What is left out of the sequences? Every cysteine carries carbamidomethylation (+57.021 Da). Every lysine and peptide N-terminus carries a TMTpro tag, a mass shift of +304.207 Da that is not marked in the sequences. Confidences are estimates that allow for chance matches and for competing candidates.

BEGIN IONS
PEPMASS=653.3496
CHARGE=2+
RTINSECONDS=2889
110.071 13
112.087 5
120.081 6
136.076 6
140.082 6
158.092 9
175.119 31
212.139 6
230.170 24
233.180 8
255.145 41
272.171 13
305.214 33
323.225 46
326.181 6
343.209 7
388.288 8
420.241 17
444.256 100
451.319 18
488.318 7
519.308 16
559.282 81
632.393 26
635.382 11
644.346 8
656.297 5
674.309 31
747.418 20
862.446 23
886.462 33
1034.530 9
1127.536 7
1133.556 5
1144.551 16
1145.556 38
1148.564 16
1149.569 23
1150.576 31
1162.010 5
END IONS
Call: DVLN(+0.98)DTAPR, 99%
Chemical formula: C49[13C]7H93N13[15N]2O20
Calculated monoisotopic mass: 1304.6897 Da
Precursor error: -3.9 ppm
Intensity explained: 63%
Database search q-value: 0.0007
Protein match: Glutamine--tRNA ligase (QARS1, P47897)
Residues: 559-567
Taxon: Homo sapiens
Measured neutral mass: 1304.685 Da
Stretches of unproven order: none
Peak identities: {"Imm-R-17": 112.09, "y1-17": 158.09, "y1": 175.12, "y2-17": 255.15, "y2": 272.17, "cleaved tag": 305.21, "y3-17": 326.18, "y3": 343.21, "b1": 420.24, "y4": 444.26, "b2": 519.31, "y5": 559.28, "b3": 632.39, "precursor-18^2": 644.35, "y6-18": 656.30, "y6": 674.31, "b4": 747.42, "b5": 862.45, "y8": 886.46, "b7": 1034.53}

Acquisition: Biological source: Homo sapiens. Proteins were digested with trypsin. Acquired on Orbitrap Exploris 480 with HCD.